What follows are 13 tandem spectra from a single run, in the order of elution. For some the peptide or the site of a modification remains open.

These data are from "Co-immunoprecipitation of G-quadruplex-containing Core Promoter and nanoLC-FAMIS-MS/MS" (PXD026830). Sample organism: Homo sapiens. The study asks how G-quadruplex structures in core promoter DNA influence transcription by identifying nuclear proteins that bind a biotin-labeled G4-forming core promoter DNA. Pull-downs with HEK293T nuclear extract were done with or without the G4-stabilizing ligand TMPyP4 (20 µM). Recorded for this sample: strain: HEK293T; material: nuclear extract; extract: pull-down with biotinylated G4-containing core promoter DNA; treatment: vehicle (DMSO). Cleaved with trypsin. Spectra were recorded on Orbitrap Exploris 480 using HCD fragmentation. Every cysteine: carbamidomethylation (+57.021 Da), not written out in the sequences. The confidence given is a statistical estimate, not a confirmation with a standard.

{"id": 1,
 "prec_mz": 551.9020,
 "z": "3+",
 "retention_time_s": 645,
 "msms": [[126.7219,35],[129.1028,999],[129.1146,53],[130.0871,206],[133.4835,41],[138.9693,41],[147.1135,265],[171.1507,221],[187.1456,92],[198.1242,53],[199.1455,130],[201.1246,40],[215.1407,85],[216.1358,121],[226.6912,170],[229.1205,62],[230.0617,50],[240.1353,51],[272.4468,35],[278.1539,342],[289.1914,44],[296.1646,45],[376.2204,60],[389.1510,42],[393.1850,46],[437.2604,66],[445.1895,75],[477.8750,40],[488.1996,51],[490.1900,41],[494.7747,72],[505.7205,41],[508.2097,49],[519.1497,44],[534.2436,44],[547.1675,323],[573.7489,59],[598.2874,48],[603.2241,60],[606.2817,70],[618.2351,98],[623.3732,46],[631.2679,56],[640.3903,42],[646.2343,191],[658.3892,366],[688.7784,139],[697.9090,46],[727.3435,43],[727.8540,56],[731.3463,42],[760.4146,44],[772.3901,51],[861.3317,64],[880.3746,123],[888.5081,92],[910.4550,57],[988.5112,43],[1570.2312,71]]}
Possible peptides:
#1 M[Oxidation]QCE[Dehydrated]VKDEKDDMK (very likely, 85%)
Error: -0.2 ppm
Assigned peaks: {"y1-H2O": 129.10, "y1-NH3": 130.09, "y1": 147.11, "y2": 278.15, "y3": 393.19, "internal DEKD": 488.20, "y4": 508.21, "b4": 547.17, "b9^2+": 573.75, "b10^2+": 631.27, "b5": 646.23, "b11^2+": 688.78, "y7": 880.37}

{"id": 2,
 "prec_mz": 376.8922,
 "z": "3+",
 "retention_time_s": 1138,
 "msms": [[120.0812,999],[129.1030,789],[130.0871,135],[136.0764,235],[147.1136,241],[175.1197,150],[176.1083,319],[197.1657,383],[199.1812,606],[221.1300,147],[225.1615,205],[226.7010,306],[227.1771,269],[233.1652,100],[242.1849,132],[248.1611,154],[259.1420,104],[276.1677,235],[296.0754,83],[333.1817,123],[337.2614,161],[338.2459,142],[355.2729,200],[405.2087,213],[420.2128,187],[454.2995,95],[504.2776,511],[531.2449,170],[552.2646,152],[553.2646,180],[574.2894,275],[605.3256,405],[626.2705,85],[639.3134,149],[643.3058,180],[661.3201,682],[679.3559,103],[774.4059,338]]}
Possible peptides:
#1 KLLLSAT[Dehydrated]SGEK (likely, 75%)
#2 KLLLS[Dehydrated]ATSGEK (long shot, 15%)
Positional isomers that this scan does not fully resolve.
Assigned peaks for the first candidate: {"y1-H2O": 129.10, "y1-NH3": 130.09, "y1": 147.11, "b2-NH3": 225.16, "b2": 242.18, "y3": 333.18, "b3-H2O": 337.26, "b3-NH3": 338.25, "b3": 355.27, "y4": 420.21, "y6": 574.29, "y7-H2O": 643.31, "y7": 661.32, "y8": 774.41}

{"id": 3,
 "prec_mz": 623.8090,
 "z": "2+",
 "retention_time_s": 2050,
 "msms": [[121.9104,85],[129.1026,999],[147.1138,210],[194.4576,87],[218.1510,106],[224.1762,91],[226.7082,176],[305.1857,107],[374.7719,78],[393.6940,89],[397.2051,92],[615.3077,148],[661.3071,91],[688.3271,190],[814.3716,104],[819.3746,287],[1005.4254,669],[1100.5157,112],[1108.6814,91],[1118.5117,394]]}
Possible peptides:
#1 KLDEEM[Oxidation]RE[Dehydrated]AK (long shot, 30%)
#2 KLD[Dehydrated]EEM[Oxidation]REAK (long shot, 25%)
#3 KLDEE[Dehydrated]M[Oxidation]REAK (long shot, 15%)
#4 KLDE[Dehydrated]EM[Oxidation]REAK (long shot, 15%)
Positional isomers that this scan does not fully resolve.
Assigned peaks for the first candidate: {"y1-H2O": 129.10, "y1": 147.11, "y2": 218.15, "b2-H2O": 224.18, "b5": 615.31, "y8": 1005.43, "b9": 1100.52, "y9": 1118.51}

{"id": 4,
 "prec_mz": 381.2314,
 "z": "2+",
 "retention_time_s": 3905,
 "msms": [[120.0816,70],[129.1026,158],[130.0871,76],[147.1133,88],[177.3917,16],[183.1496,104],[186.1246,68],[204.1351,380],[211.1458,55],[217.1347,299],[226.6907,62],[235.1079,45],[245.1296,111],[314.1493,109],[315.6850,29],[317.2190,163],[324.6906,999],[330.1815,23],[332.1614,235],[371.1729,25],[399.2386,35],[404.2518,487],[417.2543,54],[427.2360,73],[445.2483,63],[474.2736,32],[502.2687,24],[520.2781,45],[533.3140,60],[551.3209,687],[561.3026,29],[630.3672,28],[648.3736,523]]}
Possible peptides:
#1 LPFSLGK (very likely, 95%)
Error: -0.1 ppm
Assigned peaks: {"imm F": 120.08, "y1-H2O": 129.10, "y1-NH3": 130.09, "y1": 147.11, "a2": 183.15, "y2-H2O": 186.12, "y2": 204.14, "b2": 211.15, "internal PF-CO": 217.13, "internal FS": 235.11, "internal PF": 245.13, "internal PFS-H2O": 314.15, "y6-H2O^2+": 315.69, "y3": 317.22, "y6^2+": 324.69, "internal PFS": 332.16, "y4": 404.25, "a4": 417.25, "b4-H2O": 427.24, "b4": 445.25, "internal PFSLG": 502.27, "y5-H2O": 533.31, "y5": 551.32, "y6-H2O": 630.37, "y6": 648.37}

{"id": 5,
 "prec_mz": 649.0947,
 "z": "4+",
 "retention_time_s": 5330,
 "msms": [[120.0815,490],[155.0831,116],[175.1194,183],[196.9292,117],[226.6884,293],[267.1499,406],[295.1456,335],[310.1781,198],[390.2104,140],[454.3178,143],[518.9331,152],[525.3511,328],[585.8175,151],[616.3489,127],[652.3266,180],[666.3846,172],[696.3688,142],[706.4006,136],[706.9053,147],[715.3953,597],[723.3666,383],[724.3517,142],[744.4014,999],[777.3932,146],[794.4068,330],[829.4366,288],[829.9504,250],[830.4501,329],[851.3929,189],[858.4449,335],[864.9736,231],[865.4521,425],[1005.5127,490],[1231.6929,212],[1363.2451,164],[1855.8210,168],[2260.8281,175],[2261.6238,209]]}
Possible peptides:
#1 RLAIALGDAVNHPTPMAAAANEVYK (very likely, 90%)
Error: +0.6 ppm
Assigned peaks: {"y2": 310.18, "b4": 454.32, "b5": 525.35, "b12^2+": 616.35, "y5": 652.33, "b14-H2O^2+": 706.40, "b14-H2O^2+ M+1": 706.91, "b14^2+": 715.40, "y6": 723.37, "y7-NH3": 777.39, "y7": 794.41, "b16^2+": 829.44, "b17^2+": 864.97, "y8": 865.45, "b12": 1231.69}

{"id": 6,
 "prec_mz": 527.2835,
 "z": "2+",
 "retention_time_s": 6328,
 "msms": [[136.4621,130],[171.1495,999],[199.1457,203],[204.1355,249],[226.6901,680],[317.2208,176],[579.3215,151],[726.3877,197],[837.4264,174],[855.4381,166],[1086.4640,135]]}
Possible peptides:
#1 VVEFDFLGK (near certain, 99%)
Error: -1.7 ppm
Assigned peaks: {"a2": 171.15, "b2": 199.15, "y2": 204.14, "y3": 317.22, "y5": 579.32, "y6": 726.39, "y7-H2O": 837.43, "y7": 855.44}

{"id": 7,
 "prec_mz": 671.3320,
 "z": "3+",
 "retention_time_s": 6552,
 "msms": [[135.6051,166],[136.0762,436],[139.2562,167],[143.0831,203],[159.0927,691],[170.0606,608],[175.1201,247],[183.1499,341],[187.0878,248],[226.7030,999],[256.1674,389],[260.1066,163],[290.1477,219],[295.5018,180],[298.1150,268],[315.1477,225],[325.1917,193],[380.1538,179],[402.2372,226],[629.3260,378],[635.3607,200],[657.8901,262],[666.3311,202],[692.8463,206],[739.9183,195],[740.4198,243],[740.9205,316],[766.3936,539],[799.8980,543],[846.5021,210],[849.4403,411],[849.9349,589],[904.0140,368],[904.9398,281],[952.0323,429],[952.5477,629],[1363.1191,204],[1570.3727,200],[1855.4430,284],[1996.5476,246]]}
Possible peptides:
#1 WQVVDTPGILDHPLEDR + a sodium ion in place of a proton (+21.982 Da) (site open) (toss-up, 40%)
Assigned peaks: {"imm W": 159.09, "y1": 175.12, "y2": 290.15, "b2-NH3": 298.12, "b2": 315.15, "y5": 629.33, "y12^2+": 692.85, "y6": 766.39, "y14^2+": 799.90, "y15^2+": 849.44, "y15^2+ M+1": 849.93, "y16-NH3^2+": 904.94}

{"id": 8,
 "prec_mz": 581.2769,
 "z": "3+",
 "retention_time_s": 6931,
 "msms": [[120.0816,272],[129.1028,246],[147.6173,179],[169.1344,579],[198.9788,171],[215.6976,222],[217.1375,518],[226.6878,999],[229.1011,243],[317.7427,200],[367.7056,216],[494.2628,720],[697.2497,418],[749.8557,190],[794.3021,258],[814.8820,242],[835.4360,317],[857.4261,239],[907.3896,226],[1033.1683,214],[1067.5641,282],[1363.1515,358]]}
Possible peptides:
#1 LMDGEEPLPMLPSYK plus a sodium ion in place of a proton (+21.982 Da), site not determined (toss-up, 40%)
Assigned peaks: {"y1-H2O": 129.10, "a2": 217.14, "y4": 494.26, "b6": 697.25, "b7": 794.30, "y14^2+": 814.88, "y7": 835.44, "b8": 907.39}

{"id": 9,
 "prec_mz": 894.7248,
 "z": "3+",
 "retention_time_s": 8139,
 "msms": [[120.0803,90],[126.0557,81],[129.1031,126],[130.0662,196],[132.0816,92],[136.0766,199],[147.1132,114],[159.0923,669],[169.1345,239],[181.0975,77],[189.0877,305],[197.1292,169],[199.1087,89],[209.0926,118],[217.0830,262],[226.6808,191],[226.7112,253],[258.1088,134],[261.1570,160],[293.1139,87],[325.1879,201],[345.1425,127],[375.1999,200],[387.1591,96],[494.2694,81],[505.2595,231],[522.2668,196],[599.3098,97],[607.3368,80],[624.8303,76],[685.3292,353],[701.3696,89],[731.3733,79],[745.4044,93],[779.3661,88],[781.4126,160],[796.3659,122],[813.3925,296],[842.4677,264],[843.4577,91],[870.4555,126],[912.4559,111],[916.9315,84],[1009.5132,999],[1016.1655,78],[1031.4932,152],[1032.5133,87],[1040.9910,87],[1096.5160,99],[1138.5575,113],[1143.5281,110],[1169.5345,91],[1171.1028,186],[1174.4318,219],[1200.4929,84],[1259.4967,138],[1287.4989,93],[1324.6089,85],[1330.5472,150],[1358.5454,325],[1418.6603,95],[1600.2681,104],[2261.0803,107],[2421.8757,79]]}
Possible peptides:
#1 SEQEEYEAEGIAWEPVQYFNNK, carrying a sodium ion in place of a proton (+21.982 Da) at an undetermined site (very likely, 90%)
Assigned peaks: {"imm F": 120.08, "y1-H2O": 129.10, "imm Y": 136.08, "y1": 147.11, "imm W": 159.09, "internal PV-CO": 169.13, "a2": 189.09, "internal PV": 197.13, "b2": 217.08, "internal EQ": 258.11, "y2": 261.16, "internal YE": 293.11, "internal PVQ": 325.19, "b3": 345.14, "y3": 375.20, "y8^2+": 505.26, "y4": 522.27, "y5": 685.33, "y6-NH3": 796.37, "y6": 813.39, "y7": 912.46, "y8": 1009.51, "y9": 1138.56, "y19^2+": 1169.53, "b10": 1174.43, "b11": 1287.50, "a12": 1330.55, "b12": 1358.55}

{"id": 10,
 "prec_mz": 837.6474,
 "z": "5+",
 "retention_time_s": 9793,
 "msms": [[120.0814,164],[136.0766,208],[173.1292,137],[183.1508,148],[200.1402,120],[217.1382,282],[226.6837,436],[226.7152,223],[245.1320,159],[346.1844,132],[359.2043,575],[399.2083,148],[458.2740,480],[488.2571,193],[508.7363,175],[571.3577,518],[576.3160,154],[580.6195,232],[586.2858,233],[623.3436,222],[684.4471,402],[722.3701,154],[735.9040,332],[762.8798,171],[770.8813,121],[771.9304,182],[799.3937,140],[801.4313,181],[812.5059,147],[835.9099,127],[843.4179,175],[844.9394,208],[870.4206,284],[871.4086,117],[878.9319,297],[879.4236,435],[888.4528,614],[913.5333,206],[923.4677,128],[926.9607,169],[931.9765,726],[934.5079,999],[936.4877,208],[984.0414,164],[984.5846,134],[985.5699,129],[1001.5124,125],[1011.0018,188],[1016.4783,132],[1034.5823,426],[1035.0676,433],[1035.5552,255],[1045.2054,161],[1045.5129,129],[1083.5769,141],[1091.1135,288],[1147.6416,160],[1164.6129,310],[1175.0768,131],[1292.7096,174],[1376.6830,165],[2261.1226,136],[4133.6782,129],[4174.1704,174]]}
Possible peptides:
#1 QGEEAIGN[Deamidated]PHHVSLAFSILLTVPLDHLKPLEYGSVFPR selected as M+2 (long shot, 35%)
#2 Q[Deamidated]GEEAIGNPHHVSLAFSILLTVPLDHLKPLEYGSVFPR selected as M+2 (long shot, 20%)
Assigned peaks for the first candidate: {"imm F": 120.08, "imm Y": 136.08, "internal PLDHL": 576.32, "y16^3+": 623.34, "y13^2+": 771.93, "b16-H2O^2+": 835.91, "b17-H2O^2+": 879.42, "y16^2+": 934.51, "y17^2+": 984.04, "b19^2+": 1001.51, "y19^2+": 1091.11, "y10": 1164.61, "y11": 1292.71}

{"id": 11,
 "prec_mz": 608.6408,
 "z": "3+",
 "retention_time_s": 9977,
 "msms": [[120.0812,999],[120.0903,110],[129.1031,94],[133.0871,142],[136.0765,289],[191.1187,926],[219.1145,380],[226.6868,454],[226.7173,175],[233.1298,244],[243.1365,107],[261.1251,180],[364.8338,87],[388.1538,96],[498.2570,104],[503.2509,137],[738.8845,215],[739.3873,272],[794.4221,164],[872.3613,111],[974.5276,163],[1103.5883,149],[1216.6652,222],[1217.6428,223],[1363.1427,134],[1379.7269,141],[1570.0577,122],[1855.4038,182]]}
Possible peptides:
#1 AFEPYLEILEVYSTK plus a sodium ion in place of a proton (+21.982 Da), site not determined (toss-up, 40%)
Assigned peaks: {"imm F": 120.08, "y1-H2O": 129.10, "imm Y": 136.08, "a2": 191.12, "b2": 219.11, "internal PY-CO": 233.13, "internal LE": 243.14, "internal PY": 261.13, "y4": 498.26, "internal EPYL": 503.25, "y12^2+": 738.88, "y12^2+ M+1": 739.39, "y13-H2O^2+": 794.42, "y8": 974.53, "y9": 1103.59, "y10": 1216.67, "y11": 1379.73}

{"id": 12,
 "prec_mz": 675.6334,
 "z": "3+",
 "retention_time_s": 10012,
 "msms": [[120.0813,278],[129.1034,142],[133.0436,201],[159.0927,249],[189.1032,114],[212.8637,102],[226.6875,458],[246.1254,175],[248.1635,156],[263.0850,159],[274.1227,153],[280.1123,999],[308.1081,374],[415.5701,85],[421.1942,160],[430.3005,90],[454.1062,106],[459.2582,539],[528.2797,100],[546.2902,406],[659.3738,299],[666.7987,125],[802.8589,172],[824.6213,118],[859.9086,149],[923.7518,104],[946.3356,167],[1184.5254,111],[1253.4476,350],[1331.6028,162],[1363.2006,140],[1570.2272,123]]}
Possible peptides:
#1 CFLSWFCDDILSPNTK plus a sodium ion in place of a proton (+21.982 Da), site not determined (very likely, 90%)
Assigned peaks: {"imm F": 120.08, "y1-H2O": 129.10, "a1": 133.04, "imm W": 159.09, "internal SW-CO": 246.13, "y2": 248.16, "internal SW": 274.12, "a2": 280.11, "b2": 308.11, "b3": 421.19, "y4": 459.26, "y5-H2O": 528.28, "y5": 546.29, "y6": 659.37, "y13^2+": 802.86, "y10": 1184.53, "b9": 1253.45, "y11": 1331.60}

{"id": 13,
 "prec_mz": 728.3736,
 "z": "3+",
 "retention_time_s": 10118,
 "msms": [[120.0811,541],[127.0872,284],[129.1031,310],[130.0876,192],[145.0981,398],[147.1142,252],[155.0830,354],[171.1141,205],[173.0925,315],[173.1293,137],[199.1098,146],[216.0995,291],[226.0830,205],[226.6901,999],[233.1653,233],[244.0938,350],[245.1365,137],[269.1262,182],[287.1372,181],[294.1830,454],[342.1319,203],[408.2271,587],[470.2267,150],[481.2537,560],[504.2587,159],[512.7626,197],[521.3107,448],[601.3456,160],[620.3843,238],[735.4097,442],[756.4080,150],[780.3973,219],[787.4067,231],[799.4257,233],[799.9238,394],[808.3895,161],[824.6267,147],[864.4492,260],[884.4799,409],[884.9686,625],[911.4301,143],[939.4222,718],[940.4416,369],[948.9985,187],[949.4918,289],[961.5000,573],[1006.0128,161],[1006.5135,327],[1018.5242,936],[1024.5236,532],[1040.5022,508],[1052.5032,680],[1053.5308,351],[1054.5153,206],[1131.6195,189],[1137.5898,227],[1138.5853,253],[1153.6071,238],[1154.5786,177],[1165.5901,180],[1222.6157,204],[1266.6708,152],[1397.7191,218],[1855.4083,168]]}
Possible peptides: no peptide assigned